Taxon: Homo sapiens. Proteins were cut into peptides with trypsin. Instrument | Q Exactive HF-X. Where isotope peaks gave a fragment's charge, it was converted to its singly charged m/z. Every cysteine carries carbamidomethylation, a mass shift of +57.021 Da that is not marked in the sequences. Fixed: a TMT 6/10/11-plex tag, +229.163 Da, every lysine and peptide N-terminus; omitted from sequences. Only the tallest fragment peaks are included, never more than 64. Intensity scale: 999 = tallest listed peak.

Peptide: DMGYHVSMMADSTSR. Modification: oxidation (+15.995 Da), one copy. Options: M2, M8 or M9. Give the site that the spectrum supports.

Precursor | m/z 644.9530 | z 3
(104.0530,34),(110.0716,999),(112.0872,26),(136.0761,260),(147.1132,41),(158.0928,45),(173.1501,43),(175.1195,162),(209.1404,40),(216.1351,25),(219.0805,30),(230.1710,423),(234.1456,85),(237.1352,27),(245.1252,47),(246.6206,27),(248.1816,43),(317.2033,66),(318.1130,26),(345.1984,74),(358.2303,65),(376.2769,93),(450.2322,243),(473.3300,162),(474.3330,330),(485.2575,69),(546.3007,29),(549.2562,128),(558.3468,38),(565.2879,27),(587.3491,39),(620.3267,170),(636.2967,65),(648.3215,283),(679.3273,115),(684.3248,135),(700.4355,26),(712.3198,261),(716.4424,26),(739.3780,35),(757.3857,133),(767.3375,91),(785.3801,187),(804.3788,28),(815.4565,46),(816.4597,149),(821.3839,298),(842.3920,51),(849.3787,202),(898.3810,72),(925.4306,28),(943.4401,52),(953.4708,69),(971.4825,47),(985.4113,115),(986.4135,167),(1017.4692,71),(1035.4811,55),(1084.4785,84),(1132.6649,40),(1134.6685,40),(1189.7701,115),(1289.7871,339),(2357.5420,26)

For b3 at 549.2562, b4 at 712.3198 and b5 at 849.3787, M2 gives a match and placement on M8 gives none. The modification must be on M2, not on M9, to fit b3 at 549.2562, b4 at 712.3198 and b5 at 849.3787. Assigned site M2: DM(ox)GYHVSMMADSTSR.

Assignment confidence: confident
Explained peaks: 104.0530 immonium M, 110.0716 immonium H, 112.0872 immonium R-NH3, 136.0761 immonium Y, 158.0928 y1-NH3, 175.1195 y1, 209.1404 int. HV-CO, 219.0805 int. SM, 230.1710 intact tag, 237.1352 int. HV, 245.1252 y2-NH3, 317.2033 a1, 318.1130 int. MAD, 345.1984 b1, 450.2322 y4, 485.2575 b3-CH4SO, 549.2562 b3, 636.2967 y6, 648.3215 b4-CH4SO, 684.3248 a4, 712.3198 b4, 767.3375 y7, 785.3801 b5-CH4SO, 821.3839 a5, 849.3787 b5, 898.3810 y8, 971.4825 b7-CH4SO, 985.4113 y9, 1017.4692 b7-H2O, 1035.4811 b7, 1084.4785 y10